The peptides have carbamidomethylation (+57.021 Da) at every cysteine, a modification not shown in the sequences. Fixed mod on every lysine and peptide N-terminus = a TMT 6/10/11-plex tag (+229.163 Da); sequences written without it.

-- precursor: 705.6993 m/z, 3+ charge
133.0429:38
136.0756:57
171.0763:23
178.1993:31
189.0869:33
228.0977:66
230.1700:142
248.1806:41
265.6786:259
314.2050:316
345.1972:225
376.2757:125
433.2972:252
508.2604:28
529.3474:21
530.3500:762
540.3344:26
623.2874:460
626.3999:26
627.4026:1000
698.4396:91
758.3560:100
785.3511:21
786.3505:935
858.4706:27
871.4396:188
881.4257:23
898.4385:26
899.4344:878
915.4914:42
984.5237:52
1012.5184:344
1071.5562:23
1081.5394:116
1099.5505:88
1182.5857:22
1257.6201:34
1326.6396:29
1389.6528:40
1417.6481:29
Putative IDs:
  N(deam)YDYILSTGCAPPGK [99%]
PTMs: deamidation on N1
Monoisotopic mass: 2114.0760 Da
Error: +0.0 ppm
Matched intensity: 96%
Cleavages seen: 14 of 14
Precursor neutral mass: 2114.076 Da
Residues whose order the peaks leave open: none
Peak annotations: immonium C(cam) at 133.04, immonium Y at 136.08, ST-H2O internal at 171.08, ST internal at 189.09, cleaved tag at 230.17, y3^2+ at 265.68, y4^2+ at 314.21, b1 at 345.20, y1 at 376.28, y2 at 433.30, b2 at 508.26, y3 at 530.35, b3 at 623.29, y4 at 627.40, y5 at 698.44, a4 at 758.36, b4 at 786.35, y6 at 858.47, a5 at 871.44, b5-H2O at 881.43, b5 at 899.43, y7 at 915.49, a6 at 984.52, b6 at 1012.52, a7 at 1071.56, b7-H2O at 1081.54, b7 at 1099.55, b8-H2O at 1182.59, b9 at 1257.62, a10 at 1389.65, b10 at 1417.65

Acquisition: The sample was sourced from Mus musculus. Sample conditions: run type: fraction series; material: liver; genotype: Hlcs floxed; time: 24 h fasted; tmt mix: eGFP-injected control and iCre-injected Hlcs liver knockout; fraction: 4. Protein cleavage by trypsin. The mass spectrometer used was Orbitrap Fusion Lumos, with HCD as the fragmentation method.